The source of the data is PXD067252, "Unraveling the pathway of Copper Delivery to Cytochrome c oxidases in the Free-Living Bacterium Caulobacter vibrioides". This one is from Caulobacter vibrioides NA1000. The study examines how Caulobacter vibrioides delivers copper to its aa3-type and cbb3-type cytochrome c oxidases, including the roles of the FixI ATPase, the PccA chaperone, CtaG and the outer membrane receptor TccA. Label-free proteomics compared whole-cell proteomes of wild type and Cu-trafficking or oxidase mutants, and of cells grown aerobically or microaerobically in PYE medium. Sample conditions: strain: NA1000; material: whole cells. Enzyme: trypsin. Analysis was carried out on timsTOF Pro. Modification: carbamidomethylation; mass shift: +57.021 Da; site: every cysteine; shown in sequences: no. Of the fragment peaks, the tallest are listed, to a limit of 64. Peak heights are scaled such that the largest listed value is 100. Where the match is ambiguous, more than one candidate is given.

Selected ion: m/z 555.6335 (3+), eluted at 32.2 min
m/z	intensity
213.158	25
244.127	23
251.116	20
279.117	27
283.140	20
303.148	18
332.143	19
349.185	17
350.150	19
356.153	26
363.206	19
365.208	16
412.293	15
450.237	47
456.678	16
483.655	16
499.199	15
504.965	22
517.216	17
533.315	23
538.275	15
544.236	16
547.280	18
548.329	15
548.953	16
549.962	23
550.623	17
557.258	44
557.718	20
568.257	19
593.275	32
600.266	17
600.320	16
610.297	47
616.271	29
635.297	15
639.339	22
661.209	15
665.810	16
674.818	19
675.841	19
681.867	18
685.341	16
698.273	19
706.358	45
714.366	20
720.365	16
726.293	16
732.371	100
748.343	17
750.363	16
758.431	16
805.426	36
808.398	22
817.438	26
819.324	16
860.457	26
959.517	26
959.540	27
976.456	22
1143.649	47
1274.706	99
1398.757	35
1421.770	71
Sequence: DKFMALVKPNAMATK [confident]
Molecular formula: C74H125N19O20S2
Calculated mass: 1663.8790 Da
Bonds covered: 8 of 14
Protein match: Methyl-accepting chemotaxis protein (CCNA_02364, A0A0H3CBW6)
Residues: 89-103
Organism: Caulobacter vibrioides
Marked peaks:
213.158	25	unassigned
244.127	23	b2
251.116	20	unassigned
279.117	27	unassigned
283.140	20	int PNA
303.148	18	unassigned
332.143	19	unassigned
349.185	17	unassigned
350.150	19	int FMA
356.153	26	unassigned
363.206	19	a3
365.208	16	unassigned
412.293	15	int ALVK
450.237	47	y4
456.678	16	unassigned
483.655	16	unassigned
499.199	15	unassigned
504.965	22	unassigned
517.216	17	unassigned
533.315	23	unassigned
538.275	15	unassigned
544.236	16	unassigned
547.280	18	unassigned
548.329	15	unassigned
548.953	16	unassigned
549.962	23	precursor-NH3^3
550.623	17	unassigned
557.258	44	unassigned
557.718	20	unassigned
568.257	19	unassigned
593.275	32	b5
600.266	17	unassigned
600.320	16	unassigned
610.297	47	unassigned
616.271	29	unassigned
635.297	15	unassigned
639.339	22	unassigned
661.209	15	unassigned
665.810	16	unassigned
674.818	19	unassigned
675.841	19	unassigned
681.867	18	unassigned
685.341	16	unassigned
698.273	19	unassigned
706.358	45	b6
714.366	20	y7-H2O
720.365	16	unassigned
726.293	16	unassigned
732.371	100	y7
748.343	17	unassigned
750.363	16	unassigned
758.431	16	unassigned
805.426	36	b7
808.398	22	unassigned
817.438	26	unassigned
819.324	16	unassigned
860.457	26	y8
959.517	26	unassigned
959.540	27	y9
976.456	22	unassigned
1143.649	47	y11
1274.706	99	y12
1398.757	35	unassigned
1421.770	71	y13